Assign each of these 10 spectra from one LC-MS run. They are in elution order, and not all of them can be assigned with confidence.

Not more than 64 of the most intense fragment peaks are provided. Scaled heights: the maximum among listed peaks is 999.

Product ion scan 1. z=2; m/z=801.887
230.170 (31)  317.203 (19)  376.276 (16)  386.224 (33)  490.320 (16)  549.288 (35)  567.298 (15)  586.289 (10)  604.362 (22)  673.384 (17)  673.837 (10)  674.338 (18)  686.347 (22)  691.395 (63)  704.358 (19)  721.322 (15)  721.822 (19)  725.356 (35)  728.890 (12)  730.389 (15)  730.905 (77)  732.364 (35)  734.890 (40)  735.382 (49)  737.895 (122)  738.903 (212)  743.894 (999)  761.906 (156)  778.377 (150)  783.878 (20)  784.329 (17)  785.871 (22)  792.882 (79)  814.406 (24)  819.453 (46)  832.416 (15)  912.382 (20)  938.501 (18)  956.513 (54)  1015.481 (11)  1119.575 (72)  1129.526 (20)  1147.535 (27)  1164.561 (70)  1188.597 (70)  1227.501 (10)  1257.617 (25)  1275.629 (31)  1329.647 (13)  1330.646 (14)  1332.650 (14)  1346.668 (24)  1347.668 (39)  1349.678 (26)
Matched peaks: 376.276 -> y(1) +K(tmt) | 490.320 -> y(2) +N | 604.362 -> y(3) +N | 691.395 -> y(4) +S | 819.453 -> y(5) +Q | 956.513 -> y(6) +H | 1119.575 -> y(7) +Y | 317.203 -> b(1) +(tmt)-S | 784.329 -> b(4) +S(ph)YH | 912.382 -> b(5) +Q | 1227.501 -> b(8) +SNN | 673.384 -> y(4)-H2O | 938.501 -> y(6)-H2O | 1188.597 -> y(8)-H3PO4 | 386.224 -> b(2)-H3PO4 | 549.288 -> b(3)-H3PO4 | 686.347 -> b(4)-H3PO4 | 814.406 -> b(5)-H3PO4 | 1015.481 -> b(7)-H3PO4 | 1129.526 -> b(8)-H3PO4 | 792.882 -> p-H2O(2+) | 230.170 -> cleaved tag
Ranking:
- (tmt)-SS(ph)YHQSNNK(tmt) (98%)
Order not fixed by the main ion series: none

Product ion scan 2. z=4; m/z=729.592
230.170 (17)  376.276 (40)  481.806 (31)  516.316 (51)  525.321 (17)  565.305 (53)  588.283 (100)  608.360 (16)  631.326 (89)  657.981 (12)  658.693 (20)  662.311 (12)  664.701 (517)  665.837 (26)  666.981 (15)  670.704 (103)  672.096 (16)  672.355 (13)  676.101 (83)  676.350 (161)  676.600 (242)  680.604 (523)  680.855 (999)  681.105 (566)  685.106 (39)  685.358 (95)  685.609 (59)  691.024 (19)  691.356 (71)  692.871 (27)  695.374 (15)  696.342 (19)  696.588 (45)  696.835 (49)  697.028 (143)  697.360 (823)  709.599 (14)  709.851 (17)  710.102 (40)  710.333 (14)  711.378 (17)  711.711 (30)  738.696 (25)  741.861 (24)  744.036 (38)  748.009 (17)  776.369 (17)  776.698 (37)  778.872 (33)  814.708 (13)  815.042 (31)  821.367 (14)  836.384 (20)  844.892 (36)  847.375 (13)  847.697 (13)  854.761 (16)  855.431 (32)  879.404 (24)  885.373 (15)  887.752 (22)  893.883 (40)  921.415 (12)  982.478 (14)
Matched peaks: 376.276 -> y(1) +K(tmt) | 481.806 -> y(4)(2+) +K(tmt)ND | 565.305 -> y(5)(2+) +S(ph) | 885.373 -> y(10)(2+) | 776.698 -> y(13)(3+) +SK(tmt)N | 815.042 -> y(14)(3+) +D | 588.283 -> b(3) +(tmt)-END | 631.326 -> b(7)(2+) | 893.883 -> b(11)(2+) | 516.316 -> y(5)-H3PO4(2+) | 695.374 -> y(8)-H3PO4(2+) | 778.872 -> y(9)-H3PO4(2+) | 836.384 -> y(10)-H3PO4(2+) | 665.837 -> b(8)-H3PO4(2+) | 844.892 -> b(11)-H3PO4(2+) | 230.170 -> cleaved tag
Ranking:
- (tmt)-ENDSK(tmt)NDS(ph)ENDS(ph)K(tmt)NDK(tmt) (90%)
Order not fixed by the main ion series: E1-N2, S4-N6, S8-D11, K13-D15

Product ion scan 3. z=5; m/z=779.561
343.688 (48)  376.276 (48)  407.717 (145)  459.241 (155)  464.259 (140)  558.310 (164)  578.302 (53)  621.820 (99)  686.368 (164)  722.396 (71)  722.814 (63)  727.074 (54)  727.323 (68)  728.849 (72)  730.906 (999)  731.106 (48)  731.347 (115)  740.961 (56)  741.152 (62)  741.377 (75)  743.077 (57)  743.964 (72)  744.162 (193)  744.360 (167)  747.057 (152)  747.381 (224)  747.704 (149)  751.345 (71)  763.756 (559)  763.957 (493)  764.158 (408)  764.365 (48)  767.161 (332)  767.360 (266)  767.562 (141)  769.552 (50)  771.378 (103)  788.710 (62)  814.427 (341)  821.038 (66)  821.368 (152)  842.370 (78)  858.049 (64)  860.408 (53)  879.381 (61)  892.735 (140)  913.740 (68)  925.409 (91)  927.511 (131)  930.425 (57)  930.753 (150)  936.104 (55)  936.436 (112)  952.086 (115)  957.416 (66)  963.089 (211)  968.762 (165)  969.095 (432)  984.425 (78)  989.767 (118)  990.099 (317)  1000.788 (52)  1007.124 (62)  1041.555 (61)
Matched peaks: 376.276 -> y(1) +K(tmt) | 913.740 -> y(20)(3+) | 989.767 -> y(22)(3+) +NN | 459.241 -> b(2) +(tmt)-ND | 558.310 -> b(3) +V | 686.368 -> b(4) +Q | 814.427 -> b(5) +Q | 927.511 -> b(6) +I | 1041.555 -> b(7) +N | 990.099 -> y(22)(3+)+i
Ranking:
- (tmt)-NDVQQINNSQNNNDNYVHQM(ox)T(ph)NDHNIQK(tmt) (50%)
- (tmt)-NDVQQINNSQNNNDNY(ph)VHQM(ox)TNDHNIQK(tmt) (20%)
- (tmt)-NDVQQINNS(ph)QNNNDNYVHQM(ox)TNDHNIQK(tmt) (20%)
The fragments leave the site open.

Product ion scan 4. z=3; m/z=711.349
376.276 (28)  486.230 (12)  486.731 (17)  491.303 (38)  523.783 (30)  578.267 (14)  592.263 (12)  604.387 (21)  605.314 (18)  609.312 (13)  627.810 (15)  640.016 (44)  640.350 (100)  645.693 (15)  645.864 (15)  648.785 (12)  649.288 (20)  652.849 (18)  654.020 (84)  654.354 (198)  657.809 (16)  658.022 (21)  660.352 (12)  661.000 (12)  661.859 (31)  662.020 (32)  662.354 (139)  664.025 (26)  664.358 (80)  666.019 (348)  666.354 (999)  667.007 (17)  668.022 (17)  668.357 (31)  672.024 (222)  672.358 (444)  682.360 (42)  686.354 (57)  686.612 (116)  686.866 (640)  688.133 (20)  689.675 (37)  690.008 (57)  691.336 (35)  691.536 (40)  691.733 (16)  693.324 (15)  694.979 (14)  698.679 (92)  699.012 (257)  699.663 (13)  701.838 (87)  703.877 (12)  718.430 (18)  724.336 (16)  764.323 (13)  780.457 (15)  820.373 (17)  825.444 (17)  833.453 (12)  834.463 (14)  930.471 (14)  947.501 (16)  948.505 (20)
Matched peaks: 376.276 -> y(1) +K(tmt) | 780.457 -> b(5) | 523.783 -> b(7)(2+) +HE | 605.314 -> b(8)(2+) +Y | 825.444 -> y(5)-H3PO4 | 627.810 -> y(8)-H3PO4(2+)
Ranking:
- (tmt)-NSVLHHEYS(ph)HENK(tmt) (90%)
Order not fixed by the main ion series: N1-H5, H6-E7, S9-N12

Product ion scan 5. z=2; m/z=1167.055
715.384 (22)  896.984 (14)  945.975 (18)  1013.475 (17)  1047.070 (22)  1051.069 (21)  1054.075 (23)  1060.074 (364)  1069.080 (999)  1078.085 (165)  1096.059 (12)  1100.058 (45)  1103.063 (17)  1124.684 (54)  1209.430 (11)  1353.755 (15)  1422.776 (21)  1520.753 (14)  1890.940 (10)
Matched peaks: 1124.684 -> y(5) | 1353.755 -> y(7) +ND | 1520.753 -> y(8) +S(ph) | 1209.430 -> b(8) | 1422.776 -> y(8)-H3PO4 | 1890.940 -> y(12)-H3PO4 | 945.975 -> y(12)-H3PO4(2+) | 715.384 -> b(5)-H3PO4
Ranking:
- (tmt)-DTS(ph)SIS(ph)NDYNNK(tmt)K(tmt) (45%)
- (tmt)-DTSS(ph)IS(ph)NDYNNK(tmt)K(tmt) (25%)
- (tmt)-DT(ph)SSIS(ph)NDYNNK(tmt)K(tmt) (20%)
The fragments leave the site open.

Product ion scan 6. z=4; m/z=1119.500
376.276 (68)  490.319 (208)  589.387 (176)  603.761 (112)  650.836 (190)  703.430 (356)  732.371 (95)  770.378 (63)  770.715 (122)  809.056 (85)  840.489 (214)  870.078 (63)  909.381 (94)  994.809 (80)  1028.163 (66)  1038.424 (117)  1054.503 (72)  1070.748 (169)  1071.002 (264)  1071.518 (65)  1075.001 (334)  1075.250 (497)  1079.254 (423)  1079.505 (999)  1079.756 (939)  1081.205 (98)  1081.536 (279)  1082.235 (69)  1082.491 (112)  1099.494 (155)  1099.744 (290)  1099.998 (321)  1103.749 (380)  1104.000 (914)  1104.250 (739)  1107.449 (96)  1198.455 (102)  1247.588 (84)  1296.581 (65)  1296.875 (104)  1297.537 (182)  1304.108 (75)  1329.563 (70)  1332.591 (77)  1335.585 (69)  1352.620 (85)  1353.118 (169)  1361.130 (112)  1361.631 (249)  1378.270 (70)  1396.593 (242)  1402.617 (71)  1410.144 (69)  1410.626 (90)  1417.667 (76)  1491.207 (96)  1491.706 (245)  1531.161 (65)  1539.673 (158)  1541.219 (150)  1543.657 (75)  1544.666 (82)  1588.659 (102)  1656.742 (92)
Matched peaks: 376.276 -> y(1) +K(tmt) | 490.319 -> y(2) +N | 589.387 -> y(3) +V | 703.430 -> y(4) +N | 840.489 -> y(5) +H | 650.836 -> y(9)(2+) | 770.378 -> y(15)(3+) | 909.381 -> b(6) | 1038.424 -> b(7) +E | 1198.455 -> b(8) +C(cam) | 1396.593 -> b(10) +VV | 1543.657 -> b(11) +F | 1656.742 -> b(12) +I | 1304.108 -> y(18)-H3PO4(2+) | 1361.130 -> y(19)-H3PO4(2+) | 1417.667 -> y(20)-H3PO4(2+) | 1491.207 -> y(21)-H3PO4(2+) | 1332.591 -> b(10)-CH4SO | 770.715 -> y(15)(3+)+i | 1361.631 -> y(19)-H3PO4(2+)+i | 1491.706 -> y(21)-H3PO4(2+)+i | 1544.666 -> b(11)+i
Ranking:
- (tmt)-DSM(ox)SNEEC(cam)VVFINNS(ph)DDEK(tmt)YEDTNNMHNVNK(tmt) (95%)
Order not fixed by the main ion series: D1-E6, N13-D16, D17-D22, T23-M26

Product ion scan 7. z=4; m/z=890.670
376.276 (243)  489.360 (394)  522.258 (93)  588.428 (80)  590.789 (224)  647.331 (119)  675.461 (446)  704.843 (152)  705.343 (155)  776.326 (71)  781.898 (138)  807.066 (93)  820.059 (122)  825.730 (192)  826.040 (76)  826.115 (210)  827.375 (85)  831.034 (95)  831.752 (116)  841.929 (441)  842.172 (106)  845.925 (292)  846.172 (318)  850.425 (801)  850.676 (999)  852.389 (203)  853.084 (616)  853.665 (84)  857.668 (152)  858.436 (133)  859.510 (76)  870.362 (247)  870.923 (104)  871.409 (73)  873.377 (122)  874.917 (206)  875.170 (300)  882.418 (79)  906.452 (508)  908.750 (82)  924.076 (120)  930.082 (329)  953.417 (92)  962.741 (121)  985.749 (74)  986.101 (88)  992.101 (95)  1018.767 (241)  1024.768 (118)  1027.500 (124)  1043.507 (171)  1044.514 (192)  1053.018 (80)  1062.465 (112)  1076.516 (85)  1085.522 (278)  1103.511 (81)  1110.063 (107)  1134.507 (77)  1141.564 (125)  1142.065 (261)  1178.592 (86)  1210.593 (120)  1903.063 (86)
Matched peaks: 376.276 -> y(1) +K(tmt) | 489.360 -> y(2) +L | 588.428 -> y(3) +V | 675.461 -> y(4) +S | 906.452 -> b(6) | 1043.507 -> b(7) +H | 522.258 -> b(7)(2+) | 590.789 -> b(8)(2+) +H | 647.331 -> b(9)(2+) +I | 704.843 -> b(10)(2+) +D | 859.510 -> y(6)-H3PO4 | 1027.500 -> y(15)-H3PO4(2+) | 1141.564 -> y(17)-H3PO4(2+) | 705.343 -> b(10)(2+)+i | 1044.514 -> b(7)+i | 1142.065 -> y(17)-H3PO4(2+)+i
Ranking:
- (tmt)-GIYNNDHHIDEENM(ox)ERNYLS(ph)DSVLK(tmt) (85%)
Order not fixed by the main ion series: G1-D6, E11-D21

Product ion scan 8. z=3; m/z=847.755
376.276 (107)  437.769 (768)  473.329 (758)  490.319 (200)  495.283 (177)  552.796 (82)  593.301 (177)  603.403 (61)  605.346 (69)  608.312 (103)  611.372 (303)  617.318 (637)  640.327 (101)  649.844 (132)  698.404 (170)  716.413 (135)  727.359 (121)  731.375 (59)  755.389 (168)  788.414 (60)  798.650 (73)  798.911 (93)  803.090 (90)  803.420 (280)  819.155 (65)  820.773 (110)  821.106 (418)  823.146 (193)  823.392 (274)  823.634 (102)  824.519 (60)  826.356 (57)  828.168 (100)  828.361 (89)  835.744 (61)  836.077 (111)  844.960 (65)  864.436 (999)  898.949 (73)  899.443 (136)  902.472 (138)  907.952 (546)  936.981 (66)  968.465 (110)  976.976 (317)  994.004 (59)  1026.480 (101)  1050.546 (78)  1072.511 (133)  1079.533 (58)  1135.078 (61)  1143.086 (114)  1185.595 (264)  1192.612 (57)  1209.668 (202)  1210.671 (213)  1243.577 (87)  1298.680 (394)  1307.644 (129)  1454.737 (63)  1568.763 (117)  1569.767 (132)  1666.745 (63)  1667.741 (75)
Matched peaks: 376.276 -> y(1) +K(tmt) | 473.329 -> y(2) +P | 640.327 -> y(3) +S(ph) | 727.359 -> y(4) +S | 1243.577 -> y(9) | 1072.511 -> b(7) | 1185.595 -> b(8) +I | 1298.680 -> b(9) +I | 716.413 -> y(5)-H3PO4
Ranking:
- (tmt)-IDEQNDQIISDNLSSS(ph)PK(tmt) (90%)
Order not fixed by the main ion series: I1-Q7, S10-S14

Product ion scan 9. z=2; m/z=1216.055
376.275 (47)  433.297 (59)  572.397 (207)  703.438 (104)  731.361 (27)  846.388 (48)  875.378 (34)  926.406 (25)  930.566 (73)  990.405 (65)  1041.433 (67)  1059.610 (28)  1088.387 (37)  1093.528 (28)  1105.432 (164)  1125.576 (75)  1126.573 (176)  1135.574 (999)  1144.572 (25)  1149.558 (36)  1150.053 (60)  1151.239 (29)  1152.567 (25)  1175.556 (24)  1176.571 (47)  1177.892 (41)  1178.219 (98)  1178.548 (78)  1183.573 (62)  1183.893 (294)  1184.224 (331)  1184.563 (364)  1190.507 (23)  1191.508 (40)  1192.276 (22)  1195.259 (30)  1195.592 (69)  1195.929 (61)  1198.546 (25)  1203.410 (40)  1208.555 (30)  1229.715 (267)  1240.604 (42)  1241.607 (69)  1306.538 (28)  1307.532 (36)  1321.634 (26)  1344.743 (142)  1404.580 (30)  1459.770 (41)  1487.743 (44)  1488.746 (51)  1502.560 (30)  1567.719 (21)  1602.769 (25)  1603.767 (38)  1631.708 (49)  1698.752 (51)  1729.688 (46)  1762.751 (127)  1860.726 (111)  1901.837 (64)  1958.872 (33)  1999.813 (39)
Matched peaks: 376.275 -> y(1) +K(tmt) | 433.297 -> y(2) +G | 1178.548 -> y(8) | 926.406 -> b(6)
Ranking:
- (tmt)-NS(ph)VNTTGNRSS(ph)YVNDGK(tmt) (25%)
- (tmt)-NS(ph)VNTTGNRS(ph)SYVNDGK(tmt) (20%)
- (tmt)-NSVNT(ph)TGNRSS(ph)YVNDGK(tmt) (10%)
- (tmt)-NSVNT(ph)TGNRS(ph)SYVNDGK(tmt) (5%)
The fragments leave the site open.

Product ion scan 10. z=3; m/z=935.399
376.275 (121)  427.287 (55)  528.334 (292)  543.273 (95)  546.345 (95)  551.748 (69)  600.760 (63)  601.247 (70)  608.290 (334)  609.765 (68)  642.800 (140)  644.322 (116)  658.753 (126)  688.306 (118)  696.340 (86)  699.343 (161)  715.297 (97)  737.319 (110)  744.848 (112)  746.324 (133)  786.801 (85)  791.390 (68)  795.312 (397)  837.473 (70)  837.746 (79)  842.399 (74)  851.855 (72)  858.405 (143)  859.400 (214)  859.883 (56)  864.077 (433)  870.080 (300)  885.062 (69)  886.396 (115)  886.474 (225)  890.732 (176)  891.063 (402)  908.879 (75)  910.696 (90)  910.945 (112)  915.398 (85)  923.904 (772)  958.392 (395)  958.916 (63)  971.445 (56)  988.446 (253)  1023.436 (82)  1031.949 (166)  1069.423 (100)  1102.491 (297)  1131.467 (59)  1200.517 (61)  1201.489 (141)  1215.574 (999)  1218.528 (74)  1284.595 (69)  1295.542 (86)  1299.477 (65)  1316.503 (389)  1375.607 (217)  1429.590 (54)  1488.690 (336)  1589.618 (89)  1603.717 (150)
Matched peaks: 376.275 -> y(1) +K(tmt) | 543.273 -> y(2) +S(ph) | 644.322 -> y(3) +T | 791.390 -> y(4) +F | 958.392 -> y(5) +S(ph) | 601.247 -> y(7)(2+) +NE | 1316.503 -> y(8) +D | 658.753 -> y(8)(2+) | 1429.590 -> y(9) +I | 715.297 -> y(9)(2+) | 1589.618 -> y(10) +C(cam) | 795.312 -> y(10)(2+) | 851.855 -> y(11)(2+) +I | 908.879 -> y(12)(2+) +N | 696.340 -> b(4) | 859.400 -> b(5) +Y | 988.446 -> b(6) +E | 1102.491 -> b(7) +N | 1215.574 -> b(8) +I | 1375.607 -> b(9) +C(cam) | 1488.690 -> b(10) +I | 1603.717 -> b(11) +D | 546.345 -> y(3)-H3PO4 | 1069.423 -> y(6)-H2O | 1218.528 -> y(8)-H3PO4 | 1299.477 -> y(8)-NH3 | 609.765 -> y(8)-H3PO4(2+) | 746.324 -> y(10)-H3PO4(2+) | 786.801 -> y(10)-NH3(2+) | 859.883 -> y(12)-H3PO4(2+)
Ranking:
- (tmt)-YDSTYENIC(cam)IDNES(ph)FTS(ph)K(tmt) (95%)
Order not fixed by the main ion series: Y1-T4, N12-E13

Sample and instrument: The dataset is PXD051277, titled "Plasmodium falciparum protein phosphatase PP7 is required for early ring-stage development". Species sampled: Plasmodium falciparum 3D7. The sample: strain: 3D7 DiCre PP7-HA:loxP; material: schizonts (saponin-lysed parasite pellet); medium: RPMI 1640 with Albumax II in human erythrocytes; extract: SMOAC phosphopeptide enrichment, basic reversed-phase fractionation; tmt channels: vehicle (DMSO) vs rapamycin-induced PP7 disruption, 5 each; fraction: fraction 4. Digestion protease: trypsin. Run on Orbitrap Eclipse, fragmented with CID.